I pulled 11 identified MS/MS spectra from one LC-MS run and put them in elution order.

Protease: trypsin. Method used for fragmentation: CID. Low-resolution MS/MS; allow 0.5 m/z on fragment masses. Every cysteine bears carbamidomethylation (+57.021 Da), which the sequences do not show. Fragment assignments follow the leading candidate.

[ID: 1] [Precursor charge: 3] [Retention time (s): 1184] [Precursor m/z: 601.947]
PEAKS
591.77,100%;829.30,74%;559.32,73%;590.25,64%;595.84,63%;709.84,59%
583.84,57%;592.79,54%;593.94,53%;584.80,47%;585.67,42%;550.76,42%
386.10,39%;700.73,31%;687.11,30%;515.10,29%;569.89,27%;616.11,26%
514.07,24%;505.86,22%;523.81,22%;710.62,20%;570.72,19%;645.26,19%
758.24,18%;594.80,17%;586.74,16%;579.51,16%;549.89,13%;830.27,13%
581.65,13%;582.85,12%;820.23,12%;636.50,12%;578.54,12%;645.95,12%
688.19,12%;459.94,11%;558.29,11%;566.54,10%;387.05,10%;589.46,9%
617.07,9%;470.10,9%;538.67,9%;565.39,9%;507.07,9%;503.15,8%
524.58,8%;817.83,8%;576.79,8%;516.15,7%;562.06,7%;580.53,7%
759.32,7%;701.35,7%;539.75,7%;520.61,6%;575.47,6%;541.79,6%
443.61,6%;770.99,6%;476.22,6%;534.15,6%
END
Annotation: [(386.10, "y4"), (515.10, "y5"), (616.11, "y6"), (687.11, "y7"), (758.24, "y8"), (443.61, "y9++"), (523.81, "b12++"), (559.32, "b13++"), (645.26, "b15++"), (709.84, "b16++"), (829.30, "b19++"), (595.84, "prec-H2O+++"), (387.05, "y4 isotope"), (516.15, "y5 isotope"), (617.07, "y6 isotope"), (688.19, "y7 isotope"), (759.32, "y8 isotope")]
Candidate: HSGGGSYGGGTQAATEPAAK (prob. 0.90)
Molecular formula: C74H114N24O29; Calculated mass: 1802.8184 Da

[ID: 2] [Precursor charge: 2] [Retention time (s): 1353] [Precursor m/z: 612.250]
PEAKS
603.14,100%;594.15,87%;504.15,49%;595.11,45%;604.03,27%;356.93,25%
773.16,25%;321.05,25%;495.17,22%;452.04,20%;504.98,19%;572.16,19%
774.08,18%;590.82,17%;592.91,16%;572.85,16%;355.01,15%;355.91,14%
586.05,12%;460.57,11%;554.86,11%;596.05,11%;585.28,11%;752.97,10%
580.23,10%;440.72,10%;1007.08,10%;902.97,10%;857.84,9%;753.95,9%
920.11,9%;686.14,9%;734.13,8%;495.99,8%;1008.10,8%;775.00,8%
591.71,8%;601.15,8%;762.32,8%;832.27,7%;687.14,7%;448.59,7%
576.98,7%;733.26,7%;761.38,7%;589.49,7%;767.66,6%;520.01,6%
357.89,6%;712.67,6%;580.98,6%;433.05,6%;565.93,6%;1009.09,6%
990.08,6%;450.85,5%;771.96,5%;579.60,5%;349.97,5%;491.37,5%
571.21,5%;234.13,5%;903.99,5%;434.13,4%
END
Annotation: [(234.13, "y2"), (321.05, "y3"), (452.04, "y4"), (686.14, "y6"), (773.16, "y7"), (920.11, "y8"), (460.57, "y8++"), (1007.08, "y9"), (504.15, "y9++"), (554.86, "y10++"), (450.85, "b4"), (771.96, "b7"), (433.05, "b4-H2O"), (520.01, "b5-H2O"), (603.14, "prec-H2O++"), (1008.10, "y9 isotope")]
Candidate: DTSM(+15.99)SAYMSSK (prob. 0.99)
Molecular formula: C48H78N12O21S2; Calculated mass: 1222.4846 Da

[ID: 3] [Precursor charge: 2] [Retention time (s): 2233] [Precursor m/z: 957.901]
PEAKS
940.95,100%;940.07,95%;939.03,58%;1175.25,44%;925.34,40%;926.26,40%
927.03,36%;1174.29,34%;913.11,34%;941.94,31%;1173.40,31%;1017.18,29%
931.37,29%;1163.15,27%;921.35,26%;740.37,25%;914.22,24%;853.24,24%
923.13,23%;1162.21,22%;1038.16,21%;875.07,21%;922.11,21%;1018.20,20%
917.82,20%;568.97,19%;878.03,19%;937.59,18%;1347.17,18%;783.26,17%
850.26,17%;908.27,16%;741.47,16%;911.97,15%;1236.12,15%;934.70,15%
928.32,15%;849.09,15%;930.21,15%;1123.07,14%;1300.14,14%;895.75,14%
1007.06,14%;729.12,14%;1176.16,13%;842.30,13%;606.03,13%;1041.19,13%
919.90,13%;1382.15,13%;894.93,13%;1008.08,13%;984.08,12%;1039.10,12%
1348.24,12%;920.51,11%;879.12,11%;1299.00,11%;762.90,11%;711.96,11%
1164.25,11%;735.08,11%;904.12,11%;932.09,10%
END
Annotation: [(920.51, "y8"), (908.27, "b8")]
Candidate: FGEQAM(+15.99)LDSANEAEACR (prob. 0.90)
Molecular formula: C76H119N23O31S2; Calculated mass: 1913.7884 Da

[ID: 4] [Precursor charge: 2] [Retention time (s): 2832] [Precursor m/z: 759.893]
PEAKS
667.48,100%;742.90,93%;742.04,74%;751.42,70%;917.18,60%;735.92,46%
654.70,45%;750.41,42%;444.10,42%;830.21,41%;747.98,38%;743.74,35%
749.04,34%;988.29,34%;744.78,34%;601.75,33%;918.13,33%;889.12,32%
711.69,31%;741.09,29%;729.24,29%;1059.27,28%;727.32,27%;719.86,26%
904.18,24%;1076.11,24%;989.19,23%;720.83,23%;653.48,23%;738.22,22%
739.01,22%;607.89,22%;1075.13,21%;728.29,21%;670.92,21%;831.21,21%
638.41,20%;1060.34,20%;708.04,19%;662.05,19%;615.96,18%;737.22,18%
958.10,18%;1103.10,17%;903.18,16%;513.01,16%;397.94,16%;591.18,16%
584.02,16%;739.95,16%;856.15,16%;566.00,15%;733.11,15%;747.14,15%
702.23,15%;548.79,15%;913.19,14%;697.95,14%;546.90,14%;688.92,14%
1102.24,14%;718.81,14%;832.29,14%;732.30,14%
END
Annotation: [(444.10, "y4"), (591.18, "y5"), (662.05, "y6"), (733.11, "y7"), (830.21, "y8"), (917.18, "y9"), (988.29, "y10"), (1059.27, "y11"), (513.01, "b6-H2O"), (584.02, "b7-H2O"), (750.41, "prec-H2O++"), (831.21, "y8 isotope"), (918.13, "y9 isotope"), (989.19, "y10 isotope"), (1060.34, "y11 isotope")]
Candidate: ESATAAASPAAFPSLK (prob. 0.99)
Molecular formula: C67H107N17O23; Calculated mass: 1517.7726 Da

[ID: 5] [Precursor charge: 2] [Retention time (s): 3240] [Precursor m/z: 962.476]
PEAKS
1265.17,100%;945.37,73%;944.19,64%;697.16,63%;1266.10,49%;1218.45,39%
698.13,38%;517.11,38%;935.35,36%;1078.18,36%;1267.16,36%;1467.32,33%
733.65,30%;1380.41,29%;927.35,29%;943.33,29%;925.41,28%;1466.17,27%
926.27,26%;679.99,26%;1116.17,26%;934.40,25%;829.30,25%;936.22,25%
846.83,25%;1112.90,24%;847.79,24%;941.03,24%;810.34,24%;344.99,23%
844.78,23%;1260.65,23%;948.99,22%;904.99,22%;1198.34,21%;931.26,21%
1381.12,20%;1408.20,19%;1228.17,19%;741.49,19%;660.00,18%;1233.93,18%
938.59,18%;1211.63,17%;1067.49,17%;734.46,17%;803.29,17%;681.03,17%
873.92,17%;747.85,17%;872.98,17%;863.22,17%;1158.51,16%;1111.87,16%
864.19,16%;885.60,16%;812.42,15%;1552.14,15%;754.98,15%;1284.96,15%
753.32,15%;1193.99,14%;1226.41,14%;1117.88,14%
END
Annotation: [(697.16, "y7"), (810.34, "y8"), (925.41, "y9"), (1265.17, "y12"), (733.65, "y14++"), (846.83, "y16++"), (344.99, "b3"), (517.11, "a5"), (1266.10, "y12 isotope")]
Candidate: ACIISNPDQDIGPEGLPK (prob. 0.95)
Molecular formula: C82H134N22O29S; Calculated mass: 1922.9408 Da

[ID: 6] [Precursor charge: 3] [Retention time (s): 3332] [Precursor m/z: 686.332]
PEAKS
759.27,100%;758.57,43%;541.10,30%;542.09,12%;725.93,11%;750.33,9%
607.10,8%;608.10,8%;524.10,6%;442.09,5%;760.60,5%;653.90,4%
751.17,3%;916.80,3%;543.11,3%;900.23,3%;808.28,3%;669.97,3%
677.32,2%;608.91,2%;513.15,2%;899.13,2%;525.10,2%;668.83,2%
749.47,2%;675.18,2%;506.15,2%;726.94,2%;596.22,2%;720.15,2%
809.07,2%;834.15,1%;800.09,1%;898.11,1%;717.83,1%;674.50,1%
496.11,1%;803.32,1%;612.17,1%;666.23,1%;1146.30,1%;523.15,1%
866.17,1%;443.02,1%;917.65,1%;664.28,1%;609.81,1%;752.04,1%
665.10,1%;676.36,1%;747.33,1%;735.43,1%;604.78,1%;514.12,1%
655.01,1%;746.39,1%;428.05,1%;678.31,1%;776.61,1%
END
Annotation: [(607.10, "y5"), (653.90, "y11++"), (759.27, "y13++"), (808.28, "y14++"), (442.09, "b4"), (541.10, "b5"), (725.93, "b13++"), (524.10, "b5-NH3"), (513.15, "a5"), (750.33, "y13-NH3++ or y13-H2O++"), (443.02, "b4 isotope"), (525.10, "b5-NH3 isotope"), (542.09, "b5 isotope")]
Candidate: VDLNVPLDDNQNITDDTR (prob. 0.90)
Molecular formula: C84H137N25O35; Calculated mass: 2055.9709 Da

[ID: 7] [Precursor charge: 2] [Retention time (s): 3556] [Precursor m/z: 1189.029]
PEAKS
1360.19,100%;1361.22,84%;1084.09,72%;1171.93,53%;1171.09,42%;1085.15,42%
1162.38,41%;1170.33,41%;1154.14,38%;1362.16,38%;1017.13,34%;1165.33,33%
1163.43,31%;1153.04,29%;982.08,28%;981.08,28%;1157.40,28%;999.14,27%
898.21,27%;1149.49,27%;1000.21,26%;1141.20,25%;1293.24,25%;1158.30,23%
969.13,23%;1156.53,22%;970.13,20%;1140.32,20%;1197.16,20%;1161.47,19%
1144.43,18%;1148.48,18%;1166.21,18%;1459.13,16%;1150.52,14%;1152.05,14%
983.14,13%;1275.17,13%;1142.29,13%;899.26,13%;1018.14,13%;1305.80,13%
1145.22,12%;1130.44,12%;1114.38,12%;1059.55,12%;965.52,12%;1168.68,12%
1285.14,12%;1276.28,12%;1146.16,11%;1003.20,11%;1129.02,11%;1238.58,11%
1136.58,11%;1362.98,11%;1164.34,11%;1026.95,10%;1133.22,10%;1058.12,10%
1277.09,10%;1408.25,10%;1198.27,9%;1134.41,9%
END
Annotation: [(898.21, "y8"), (969.13, "y9"), (1084.09, "y10"), (1197.16, "y11"), (1360.19, "y12"), (1017.13, "b9"), (1293.24, "b11"), (1408.25, "b12"), (999.14, "b9-H2O"), (899.26, "y8 isotope"), (1018.14, "b9 isotope"), (1085.15, "y10 isotope"), (1198.27, "y11 isotope"), (1361.22, "y12 isotope")]
Candidate: EEIDENSTVYIDAGM(+15.99)DGLAYR (prob. 0.90)
Molecular formula: C100H153N25O40S; Calculated mass: 2376.0427 Da

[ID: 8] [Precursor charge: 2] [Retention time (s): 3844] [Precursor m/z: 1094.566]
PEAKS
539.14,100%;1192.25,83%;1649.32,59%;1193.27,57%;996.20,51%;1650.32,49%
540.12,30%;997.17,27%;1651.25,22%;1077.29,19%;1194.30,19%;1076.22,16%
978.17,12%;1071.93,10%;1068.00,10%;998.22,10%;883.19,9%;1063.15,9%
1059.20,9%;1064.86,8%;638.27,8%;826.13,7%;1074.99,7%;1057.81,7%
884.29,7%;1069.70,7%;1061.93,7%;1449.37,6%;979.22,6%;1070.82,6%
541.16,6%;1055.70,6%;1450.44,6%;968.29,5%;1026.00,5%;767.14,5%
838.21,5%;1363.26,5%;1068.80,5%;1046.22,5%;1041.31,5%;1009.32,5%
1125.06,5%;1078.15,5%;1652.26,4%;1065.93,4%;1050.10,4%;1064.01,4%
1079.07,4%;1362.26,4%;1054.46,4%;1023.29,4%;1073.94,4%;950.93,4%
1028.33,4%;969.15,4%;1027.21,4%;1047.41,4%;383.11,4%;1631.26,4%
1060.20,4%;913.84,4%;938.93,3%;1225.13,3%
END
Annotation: [(539.14, "y5"), (638.27, "y6"), (767.14, "y7"), (838.21, "y8"), (1192.25, "y11"), (1009.32, "y18++"), (1059.20, "y19++"), (826.13, "b7"), (883.19, "b8"), (996.20, "b9"), (1649.32, "b15"), (1077.29, "y10-H2O"), (978.17, "b9-H2O"), (968.29, "a9"), (540.12, "y5 isotope"), (979.22, "b9-H2O isotope"), (997.17, "b9 isotope"), (1078.15, "y10-H2O isotope"), (1193.27, "y11 isotope"), (1650.32, "b15 isotope")]
Candidate: AVEYLYSGIPEQAEVPPVAR (prob. 0.99)
Molecular formula: C100H154N24O31; Calculated mass: 2187.1212 Da

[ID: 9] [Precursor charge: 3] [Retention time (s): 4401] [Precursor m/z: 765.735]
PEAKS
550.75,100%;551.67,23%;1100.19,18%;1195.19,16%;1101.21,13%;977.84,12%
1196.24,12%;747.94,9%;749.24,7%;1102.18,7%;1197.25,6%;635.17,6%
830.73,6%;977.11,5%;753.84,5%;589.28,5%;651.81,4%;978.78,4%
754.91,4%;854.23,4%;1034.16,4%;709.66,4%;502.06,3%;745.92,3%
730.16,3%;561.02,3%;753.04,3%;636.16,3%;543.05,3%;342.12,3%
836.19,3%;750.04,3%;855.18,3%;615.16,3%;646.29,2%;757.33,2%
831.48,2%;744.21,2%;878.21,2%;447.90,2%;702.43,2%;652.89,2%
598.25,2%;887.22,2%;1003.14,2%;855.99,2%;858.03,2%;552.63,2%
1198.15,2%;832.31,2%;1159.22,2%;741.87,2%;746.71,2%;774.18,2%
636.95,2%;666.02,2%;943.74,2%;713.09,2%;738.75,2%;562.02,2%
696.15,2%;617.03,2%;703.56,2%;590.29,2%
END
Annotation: [(1003.14, "y9"), (1100.19, "y10"), (550.75, "y10++"), (615.16, "y11++"), (830.73, "y16++"), (977.84, "y19++"), (635.17, "b6"), (1195.19, "b12"), (730.16, "b7-H2O"), (636.16, "b6 isotope"), (1101.21, "y10 isotope"), (1196.24, "b12 isotope")]
Candidate: EVLPPVLGSSSEPPPLFDGTTR (prob. 0.90)
Molecular formula: C103H163N25O34; Calculated mass: 2294.1794 Da

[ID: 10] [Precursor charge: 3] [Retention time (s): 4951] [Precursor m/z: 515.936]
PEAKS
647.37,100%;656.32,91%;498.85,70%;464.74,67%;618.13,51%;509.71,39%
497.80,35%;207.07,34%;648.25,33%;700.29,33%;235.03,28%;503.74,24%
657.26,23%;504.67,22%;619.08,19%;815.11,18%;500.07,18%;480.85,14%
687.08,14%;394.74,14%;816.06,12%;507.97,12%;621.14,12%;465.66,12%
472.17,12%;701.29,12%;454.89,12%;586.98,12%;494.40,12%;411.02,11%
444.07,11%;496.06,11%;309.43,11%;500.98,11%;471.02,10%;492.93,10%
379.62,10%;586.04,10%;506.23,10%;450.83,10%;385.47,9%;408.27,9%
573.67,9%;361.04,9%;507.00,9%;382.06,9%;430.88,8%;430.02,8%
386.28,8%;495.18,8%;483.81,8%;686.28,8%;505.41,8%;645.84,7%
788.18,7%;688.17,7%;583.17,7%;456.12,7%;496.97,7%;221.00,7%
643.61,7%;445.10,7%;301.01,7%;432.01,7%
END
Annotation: [(618.13, "y5"), (788.18, "y7"), (394.74, "y7++"), (430.02, "y8++"), (503.74, "y9++"), (656.32, "y12++"), (382.06, "b3"), (687.08, "b6"), (379.62, "b7++"), (815.11, "b8"), (408.27, "b8++"), (464.74, "b9++"), (643.61, "b12++"), (700.29, "b13++"), (506.23, "b10-H2O++"), (207.07, "a2"), (235.03, "b2 or b4++"), (509.71, "prec-H2O+++"), (619.08, "y5 isotope"), (688.17, "b6 isotope")]
Candidate: SFFSAFAGLTEQIK (prob. 0.98)
Molecular formula: C73H108N16O21; Calculated mass: 1544.7875 Da

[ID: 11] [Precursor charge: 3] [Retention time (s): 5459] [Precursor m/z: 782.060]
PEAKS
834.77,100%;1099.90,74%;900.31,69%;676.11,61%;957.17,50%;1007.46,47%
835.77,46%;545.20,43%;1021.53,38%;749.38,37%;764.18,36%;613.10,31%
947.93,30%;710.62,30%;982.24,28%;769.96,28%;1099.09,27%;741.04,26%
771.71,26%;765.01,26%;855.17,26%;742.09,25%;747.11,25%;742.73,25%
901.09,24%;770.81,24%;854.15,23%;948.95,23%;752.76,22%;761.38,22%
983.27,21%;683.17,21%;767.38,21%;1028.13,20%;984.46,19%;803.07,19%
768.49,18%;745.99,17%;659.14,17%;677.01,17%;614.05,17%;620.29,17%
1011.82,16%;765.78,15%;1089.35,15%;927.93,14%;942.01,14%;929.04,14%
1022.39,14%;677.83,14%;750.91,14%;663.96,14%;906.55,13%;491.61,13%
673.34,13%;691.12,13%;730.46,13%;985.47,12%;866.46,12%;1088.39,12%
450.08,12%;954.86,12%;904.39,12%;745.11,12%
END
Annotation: [(450.08, "y4"), (613.10, "y5"), (741.04, "y6"), (854.15, "y7"), (982.24, "y9"), (749.38, "y14++"), (834.77, "y16++"), (900.31, "y17++"), (957.17, "y18++"), (545.20, "b5"), (676.11, "b6"), (745.99, "b15++"), (866.46, "b17++"), (1021.53, "b19++"), (1099.90, "b21++"), (659.14, "b6-NH3"), (947.93, "b18++ or y18-H2O++"), (677.01, "b6 isotope"), (983.27, "y9 isotope")]
Candidate: GINFLMGDLDASQGALQYFGVK (prob. 0.90)
Molecular formula: C106H162N26O32S; Calculated mass: 2343.1569 Da